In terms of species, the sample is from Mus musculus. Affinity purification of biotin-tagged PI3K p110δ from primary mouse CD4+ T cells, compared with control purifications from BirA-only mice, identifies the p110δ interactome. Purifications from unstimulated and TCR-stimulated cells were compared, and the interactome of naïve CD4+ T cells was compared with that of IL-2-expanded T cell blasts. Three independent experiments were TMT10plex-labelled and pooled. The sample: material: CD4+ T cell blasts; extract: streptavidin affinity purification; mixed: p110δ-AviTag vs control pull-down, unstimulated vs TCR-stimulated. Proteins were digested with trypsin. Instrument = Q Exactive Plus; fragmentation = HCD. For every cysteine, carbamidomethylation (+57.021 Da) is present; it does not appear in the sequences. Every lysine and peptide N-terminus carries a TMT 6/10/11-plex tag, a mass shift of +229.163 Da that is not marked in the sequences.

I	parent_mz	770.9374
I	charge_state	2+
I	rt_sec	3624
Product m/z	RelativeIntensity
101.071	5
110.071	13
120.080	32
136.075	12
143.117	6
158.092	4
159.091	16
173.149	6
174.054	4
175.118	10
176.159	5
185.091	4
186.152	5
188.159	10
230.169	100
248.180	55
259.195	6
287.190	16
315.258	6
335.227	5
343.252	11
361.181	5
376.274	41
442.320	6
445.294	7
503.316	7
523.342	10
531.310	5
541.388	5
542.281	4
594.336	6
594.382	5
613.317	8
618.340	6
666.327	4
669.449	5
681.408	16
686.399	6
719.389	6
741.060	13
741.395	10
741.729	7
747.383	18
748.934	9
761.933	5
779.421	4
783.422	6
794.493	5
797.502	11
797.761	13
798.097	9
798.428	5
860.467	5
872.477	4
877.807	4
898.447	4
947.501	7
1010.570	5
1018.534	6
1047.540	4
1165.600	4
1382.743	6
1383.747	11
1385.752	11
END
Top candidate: GPFSEISAFK
Estimated probability: 99%
PTMs: only the fixed ones
Molecular formula: C67[13C]8H115N13[15N]2O19
Theoretical neutral mass: 1539.8703 Da
Error: -6.5 ppm
Bonds covered: 8 of 9
Protein: Host cell factor 1 (Hcfc1, Q61191)
Organism: Mus musculus
Order taken from the database: P2-F3
Peak identities: {"Imm-F": 120.080, "intact tag": 230.169, "a1": 259.195, "b1": 287.190, "y1": 376.274, "a3": 503.316, "y2": 523.342, "b3": 531.310, "y3": 594.382, "b4": 618.340, "y4": 681.408, "a5": 719.389, "b5": 747.383, "parent-H2O^2": 761.933, "y5": 794.493, "b6": 860.467, "b7": 947.501, "y7": 1010.570, "b8": 1018.534, "b9": 1165.600}